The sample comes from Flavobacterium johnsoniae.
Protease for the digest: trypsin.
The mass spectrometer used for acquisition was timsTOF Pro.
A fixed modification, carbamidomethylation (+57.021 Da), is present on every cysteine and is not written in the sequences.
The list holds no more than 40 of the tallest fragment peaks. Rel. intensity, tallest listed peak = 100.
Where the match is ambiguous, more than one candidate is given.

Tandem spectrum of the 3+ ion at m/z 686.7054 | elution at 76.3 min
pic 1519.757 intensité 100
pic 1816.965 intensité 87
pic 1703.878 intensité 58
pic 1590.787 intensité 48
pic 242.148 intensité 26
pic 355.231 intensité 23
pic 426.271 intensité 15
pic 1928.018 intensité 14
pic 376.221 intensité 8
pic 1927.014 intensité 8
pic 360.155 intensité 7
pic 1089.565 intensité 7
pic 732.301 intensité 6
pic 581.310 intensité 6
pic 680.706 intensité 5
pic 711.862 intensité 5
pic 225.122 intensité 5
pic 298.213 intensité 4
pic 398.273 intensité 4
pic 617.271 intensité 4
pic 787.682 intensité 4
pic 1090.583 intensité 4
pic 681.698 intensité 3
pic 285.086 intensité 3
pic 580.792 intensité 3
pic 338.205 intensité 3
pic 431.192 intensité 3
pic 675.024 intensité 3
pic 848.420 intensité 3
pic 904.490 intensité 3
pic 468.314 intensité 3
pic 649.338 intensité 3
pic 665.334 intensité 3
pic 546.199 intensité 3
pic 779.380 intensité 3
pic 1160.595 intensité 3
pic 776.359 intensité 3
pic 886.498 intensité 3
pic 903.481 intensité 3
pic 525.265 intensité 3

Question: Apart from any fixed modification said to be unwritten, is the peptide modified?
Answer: None.

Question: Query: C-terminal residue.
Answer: Lysine (K).

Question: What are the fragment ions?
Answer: {"y4": 376.221, "y9": 903.481, "y10 +W": 1089.565, "y11 +A": 1160.595, "y13++ +FD": 711.862, "y14 +P": 1519.757, "y15 +A": 1590.787, "y16 +L": 1703.878, "y17 +L": 1816.965, "b2 +LQ": 242.148, "b3 +L": 355.231, "b4 +L": 468.314, "y18-H2O": 1927.014, "y18-NH3": 1928.018, "b2-NH3": 225.122, "b3-NH3": 338.205, "prec-H2O+++": 680.706, "internal LLA": 298.213, "internal PFD": 360.155, "internal QLLA": 426.271, "internal APFD": 431.192, "internal PFDAW": 617.271, "internal PFDAWD": 732.301}

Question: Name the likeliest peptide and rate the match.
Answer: LQLLAPFDAWDGKNITGAK
Probability correct: 99%
Runners-up: none

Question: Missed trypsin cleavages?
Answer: Number missed: 1, directly after K13.

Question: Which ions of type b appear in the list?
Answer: b2, b3 and b4.